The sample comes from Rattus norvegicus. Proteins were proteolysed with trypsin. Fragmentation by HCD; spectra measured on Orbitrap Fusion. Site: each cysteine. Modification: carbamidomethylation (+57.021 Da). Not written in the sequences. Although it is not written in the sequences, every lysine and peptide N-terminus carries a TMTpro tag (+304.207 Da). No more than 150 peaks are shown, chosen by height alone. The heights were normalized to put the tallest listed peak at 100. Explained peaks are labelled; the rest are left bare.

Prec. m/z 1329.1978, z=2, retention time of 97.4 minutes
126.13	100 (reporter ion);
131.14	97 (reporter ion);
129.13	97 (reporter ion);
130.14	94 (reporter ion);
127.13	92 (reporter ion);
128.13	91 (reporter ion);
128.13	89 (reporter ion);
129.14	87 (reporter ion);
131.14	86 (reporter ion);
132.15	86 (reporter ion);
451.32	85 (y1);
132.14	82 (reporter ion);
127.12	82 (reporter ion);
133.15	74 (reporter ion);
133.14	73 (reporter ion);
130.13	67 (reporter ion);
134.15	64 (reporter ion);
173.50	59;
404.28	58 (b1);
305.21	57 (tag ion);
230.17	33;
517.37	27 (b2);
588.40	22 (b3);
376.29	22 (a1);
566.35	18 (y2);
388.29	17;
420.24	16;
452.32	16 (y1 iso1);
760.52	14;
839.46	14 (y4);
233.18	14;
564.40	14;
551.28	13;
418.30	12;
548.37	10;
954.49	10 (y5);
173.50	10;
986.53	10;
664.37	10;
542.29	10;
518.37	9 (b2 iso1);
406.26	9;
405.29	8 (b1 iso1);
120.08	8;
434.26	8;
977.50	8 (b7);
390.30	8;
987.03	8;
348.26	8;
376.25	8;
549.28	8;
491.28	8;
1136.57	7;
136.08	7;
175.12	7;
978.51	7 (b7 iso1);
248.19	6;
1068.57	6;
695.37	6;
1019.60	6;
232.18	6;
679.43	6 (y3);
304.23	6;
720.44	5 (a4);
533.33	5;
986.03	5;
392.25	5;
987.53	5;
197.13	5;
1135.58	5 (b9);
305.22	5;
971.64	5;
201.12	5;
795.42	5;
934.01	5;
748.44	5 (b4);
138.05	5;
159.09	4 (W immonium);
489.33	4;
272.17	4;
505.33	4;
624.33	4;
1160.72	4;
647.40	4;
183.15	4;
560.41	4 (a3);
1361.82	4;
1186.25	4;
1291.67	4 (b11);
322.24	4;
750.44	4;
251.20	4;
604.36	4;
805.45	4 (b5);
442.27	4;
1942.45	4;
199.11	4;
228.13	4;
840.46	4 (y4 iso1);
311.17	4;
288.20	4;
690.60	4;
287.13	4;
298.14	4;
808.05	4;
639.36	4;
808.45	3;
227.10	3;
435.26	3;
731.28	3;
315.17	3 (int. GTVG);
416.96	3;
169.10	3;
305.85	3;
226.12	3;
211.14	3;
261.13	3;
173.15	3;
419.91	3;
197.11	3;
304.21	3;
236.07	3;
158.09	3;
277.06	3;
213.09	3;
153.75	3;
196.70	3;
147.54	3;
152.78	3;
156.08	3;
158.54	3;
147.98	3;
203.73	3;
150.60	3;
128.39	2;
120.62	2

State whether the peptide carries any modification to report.
Nope.

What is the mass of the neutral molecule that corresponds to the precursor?
2656.381 Da, found by subtracting 1.00728 from the m/z and multiplying the difference by 2.

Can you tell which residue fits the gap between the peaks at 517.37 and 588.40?
The difference is 71.03, which corresponds to alanine (A), residue mass 71.04.

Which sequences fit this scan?
VLACGGDGTVGWILDCIDK (prob. 0.99)

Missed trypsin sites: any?
It has none.

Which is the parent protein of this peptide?
Diacylglycerol kinase gamma (Dgkg, P49620), residues 484 to 502.

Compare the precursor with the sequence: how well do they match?
Computed m/z 1329.1998, giving -1.5 ppm error.

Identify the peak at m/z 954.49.
At m/z 954.49: y5, corresponding to the last 5 residues (DCIDK), charge 1+.